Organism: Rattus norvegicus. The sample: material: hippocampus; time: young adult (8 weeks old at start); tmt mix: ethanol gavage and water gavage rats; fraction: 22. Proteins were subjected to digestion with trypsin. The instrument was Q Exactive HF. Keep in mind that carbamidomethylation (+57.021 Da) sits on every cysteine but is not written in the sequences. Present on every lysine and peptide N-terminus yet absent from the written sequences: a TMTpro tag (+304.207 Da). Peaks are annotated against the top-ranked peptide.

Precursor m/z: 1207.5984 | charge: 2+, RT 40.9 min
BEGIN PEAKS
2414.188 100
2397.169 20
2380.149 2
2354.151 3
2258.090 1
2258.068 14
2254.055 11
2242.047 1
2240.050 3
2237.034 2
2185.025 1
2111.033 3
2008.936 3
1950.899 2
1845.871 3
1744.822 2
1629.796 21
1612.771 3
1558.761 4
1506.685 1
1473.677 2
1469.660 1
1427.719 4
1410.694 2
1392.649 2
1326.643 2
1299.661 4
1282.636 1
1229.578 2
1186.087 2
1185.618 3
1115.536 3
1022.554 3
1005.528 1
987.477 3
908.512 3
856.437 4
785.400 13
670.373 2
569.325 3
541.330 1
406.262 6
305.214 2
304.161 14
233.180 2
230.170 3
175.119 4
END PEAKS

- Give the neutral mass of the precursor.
  Evaluating 2 × (m/z − 1.00728) gives 2413.182 Da.

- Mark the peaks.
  [(175.119, "y1"), (304.161, "y2"), (908.512, "y5"), (1022.554, "y6"), (1185.618, "y7"), (1299.661, "y8"), (1427.719, "y9"), (1558.761, "y10"), (1629.796, "y11"), (1744.822, "y12"), (1845.871, "y13"), (2008.936, "y14"), (406.262, "b1"), (569.325, "b2"), (670.373, "b3"), (785.400, "b4"), (856.437, "b5"), (987.477, "b6"), (1115.536, "b7"), (1229.578, "b8"), (1392.649, "b9"), (1506.685, "b10"), (2111.033, "b13"), (1005.528, "y6-17"), (1282.636, "y8-17"), (1410.694, "y9-17"), (1612.771, "y11-17"), (541.330, "a2"), (2414.188, "parent"), (305.214, "intact tag")]

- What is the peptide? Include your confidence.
  TYTDAMQNYNGKDER
Estimated probability: 99%

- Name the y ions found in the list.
  y1, y2, y5, y6, y7, y8, y9, y10, y11, y12, y13 and y14.

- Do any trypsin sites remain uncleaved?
  1, located after K12.

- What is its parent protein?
  Tetraspanin (Tspan7, A0A9K3Y7X8), residues 123 to 137.